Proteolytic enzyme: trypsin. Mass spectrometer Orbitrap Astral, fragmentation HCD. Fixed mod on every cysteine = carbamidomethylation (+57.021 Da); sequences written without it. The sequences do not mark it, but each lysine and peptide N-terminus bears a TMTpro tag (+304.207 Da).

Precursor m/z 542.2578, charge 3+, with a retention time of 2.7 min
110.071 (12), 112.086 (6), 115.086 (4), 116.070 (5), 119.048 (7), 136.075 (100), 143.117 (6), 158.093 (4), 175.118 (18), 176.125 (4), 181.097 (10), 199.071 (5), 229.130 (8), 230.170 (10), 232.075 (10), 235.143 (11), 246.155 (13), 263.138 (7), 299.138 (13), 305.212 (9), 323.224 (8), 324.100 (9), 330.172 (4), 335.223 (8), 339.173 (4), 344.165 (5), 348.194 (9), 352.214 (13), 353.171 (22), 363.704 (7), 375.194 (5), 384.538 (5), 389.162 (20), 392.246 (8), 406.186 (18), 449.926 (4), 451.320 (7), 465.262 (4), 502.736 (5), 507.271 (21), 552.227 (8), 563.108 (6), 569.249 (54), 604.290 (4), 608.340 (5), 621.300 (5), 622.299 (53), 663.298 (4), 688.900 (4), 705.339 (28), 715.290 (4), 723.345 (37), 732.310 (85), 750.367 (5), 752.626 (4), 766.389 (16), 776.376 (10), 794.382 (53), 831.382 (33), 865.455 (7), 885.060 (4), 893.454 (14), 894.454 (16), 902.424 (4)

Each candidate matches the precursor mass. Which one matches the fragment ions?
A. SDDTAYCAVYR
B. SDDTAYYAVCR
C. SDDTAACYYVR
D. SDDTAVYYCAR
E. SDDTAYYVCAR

D, SDDTAVYYCAR.

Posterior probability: 99%
Labelled peaks: imm R-NH3 (112.086), imm Y (136.075), y(1)-NH3 (158.093), y(1) (175.118), y(2)-NH3 (229.130), internal-CA (232.075), internal-VY-CO (235.143), y(2) (246.155), internal-VY (263.138), tag ion (305.212), internal-YC (324.100), y(3)-NH3 (389.162), b(1) (392.246), y(3) (406.186), b(2) (507.271), y(4)-NH3 (552.227), y(4) (569.249), b(3)-H2O (604.290), b(3) (622.299), b(4)-H2O (705.339), y(5)-NH3 (715.290), b(4) (723.345), y(5) (732.310), a(5) (766.389), b(5)-H2O (776.376), b(5) (794.382), y(6) (831.382), a(6) (865.455), b(6) (893.454), b(6) 13C (894.454), y(7) (902.424)